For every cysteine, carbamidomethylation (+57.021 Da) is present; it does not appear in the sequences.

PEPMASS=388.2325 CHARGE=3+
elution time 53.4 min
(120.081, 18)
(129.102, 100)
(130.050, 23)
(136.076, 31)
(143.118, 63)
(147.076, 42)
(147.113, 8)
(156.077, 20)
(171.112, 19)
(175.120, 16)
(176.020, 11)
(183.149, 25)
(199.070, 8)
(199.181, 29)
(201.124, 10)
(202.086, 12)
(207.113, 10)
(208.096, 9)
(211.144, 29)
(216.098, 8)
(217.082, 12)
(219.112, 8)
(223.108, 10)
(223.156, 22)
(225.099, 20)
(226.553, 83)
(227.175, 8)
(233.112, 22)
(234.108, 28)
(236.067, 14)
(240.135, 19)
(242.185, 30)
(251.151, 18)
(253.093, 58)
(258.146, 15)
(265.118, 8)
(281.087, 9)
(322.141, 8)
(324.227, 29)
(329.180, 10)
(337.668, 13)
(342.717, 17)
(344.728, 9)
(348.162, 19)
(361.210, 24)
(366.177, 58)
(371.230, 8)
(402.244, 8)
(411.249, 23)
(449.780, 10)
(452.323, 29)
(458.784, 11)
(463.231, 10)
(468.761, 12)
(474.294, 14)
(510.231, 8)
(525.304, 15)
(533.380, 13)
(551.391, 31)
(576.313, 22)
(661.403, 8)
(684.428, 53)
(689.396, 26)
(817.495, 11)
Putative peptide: ILDHPLLKVD, 99%
PTMs: none
Molecular formula: C54H91N13O15
Calculated mass: 1161.6758 Da
Error: -0.1 ppm
Backbone bonds with an ion: 8 of 9
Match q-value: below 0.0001
Observed mass: 1161.676 Da
Peak assignments:
233.112 y(2)
361.210 y(3)
474.294 y(4)
684.428 y(6)
342.717 y(6)²⁺
411.249 y(7)²⁺
468.761 y(8)²⁺
525.304 y(9)²⁺
227.175 b(2)
240.135 b(4)²⁺
576.313 b(5)
689.396 b(6)
402.244 y(7)-H2O²⁺
199.181 a(2)
661.403 a(6)
324.227 internal-PLL
366.177 internal-LDH
452.323 internal-PLLK
463.231 internal-LDHP
551.391 internal-PLLKV

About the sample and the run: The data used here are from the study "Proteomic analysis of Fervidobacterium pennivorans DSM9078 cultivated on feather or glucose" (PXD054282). Sampled organism(s): Fervidobacterium pennivorans DSM 9078. Proteins were extracted by bead-beating, briefly run into SDS-PAGE as a single band, alkylated and digested with trypsin. Peptides were analysed on an Orbitrap Exploris 480 in data-dependent mode and quantified by spectral counting. Recorded for this sample: strain: DSM 9078; genome: CP003260. Digestion: trypsin. Which instrument? Orbitrap Exploris 480.